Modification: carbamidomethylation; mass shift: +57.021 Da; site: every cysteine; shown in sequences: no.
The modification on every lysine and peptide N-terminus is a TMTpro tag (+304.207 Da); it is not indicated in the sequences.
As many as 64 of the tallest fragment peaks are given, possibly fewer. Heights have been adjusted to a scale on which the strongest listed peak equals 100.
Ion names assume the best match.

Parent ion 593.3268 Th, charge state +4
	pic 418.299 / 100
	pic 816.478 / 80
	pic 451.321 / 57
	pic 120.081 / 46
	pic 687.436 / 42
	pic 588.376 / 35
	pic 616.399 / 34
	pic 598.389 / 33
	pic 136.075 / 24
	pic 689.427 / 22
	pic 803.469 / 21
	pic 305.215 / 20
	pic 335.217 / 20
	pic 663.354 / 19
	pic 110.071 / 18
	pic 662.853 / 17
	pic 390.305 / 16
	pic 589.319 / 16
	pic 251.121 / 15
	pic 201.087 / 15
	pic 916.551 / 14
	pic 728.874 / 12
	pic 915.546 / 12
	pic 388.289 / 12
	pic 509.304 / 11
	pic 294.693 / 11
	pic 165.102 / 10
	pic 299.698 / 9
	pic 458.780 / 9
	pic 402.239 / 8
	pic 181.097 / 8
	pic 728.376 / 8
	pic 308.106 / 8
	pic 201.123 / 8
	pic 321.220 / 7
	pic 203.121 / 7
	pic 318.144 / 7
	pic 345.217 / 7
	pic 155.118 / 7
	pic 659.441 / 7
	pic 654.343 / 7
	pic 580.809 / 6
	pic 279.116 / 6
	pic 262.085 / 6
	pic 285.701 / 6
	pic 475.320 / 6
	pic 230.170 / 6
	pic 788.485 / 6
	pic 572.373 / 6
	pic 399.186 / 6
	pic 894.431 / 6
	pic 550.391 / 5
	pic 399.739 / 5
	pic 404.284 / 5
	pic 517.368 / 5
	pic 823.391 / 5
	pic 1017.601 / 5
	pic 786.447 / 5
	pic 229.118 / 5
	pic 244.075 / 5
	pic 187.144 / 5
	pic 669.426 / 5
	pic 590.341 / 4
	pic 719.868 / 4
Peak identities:
  110.071 immonium H
  120.081 immonium F
  201.087 internal-AE
  201.123 internal-EV-CO
  229.118 internal-EV
  244.075 internal-CT-H2O
  251.121 internal-MF-CO
  262.085 internal-CT
  279.116 internal-MF
  294.693 y2++
  305.215 tag ion
  308.106 internal-FC
  345.217 y3++
  390.305 a1
  399.186 internal-PTAE
  402.239 y4++
  418.299 b1
  451.321 y1
  458.780 y5++
  509.304 y6++
  580.809 y7-NH3++
  588.376 y2
  589.319 y7++
  598.389 b3-H2O
  616.399 b3
  654.343 y8-NH3++
  659.441 a4
  662.853 y8++
  663.354 y8++ isotope
  669.426 b4-H2O
  687.436 b4
  689.427 y3
  728.376 y9++
  728.874 y9++ isotope
  786.447 y4-NH3
  788.485 a5
  803.469 y4
  816.478 b5
  915.546 b6
  916.551 y5
  1017.601 y6
Match: LPTAEVMFCTLNTHK
Posterior probability: 99%
Other candidates: nothing close
Molecular formula: C93[13C]14H174N22[15N]4O29S2
Cleavages seen: 13 of 14
From protein: PDZ domain-containing protein GIPC1 (GIPC1, O14908)
Taxon: Homo sapiens
Precursor neutral mass: 2369.278 Da
Stretches of unproven order: P2-T3

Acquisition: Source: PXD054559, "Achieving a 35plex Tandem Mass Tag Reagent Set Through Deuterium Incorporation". Organism(s): Homo sapiens. Experimental condition: material: cells. Protease for the digest: trypsin. MS/MS fragmentation: HCD.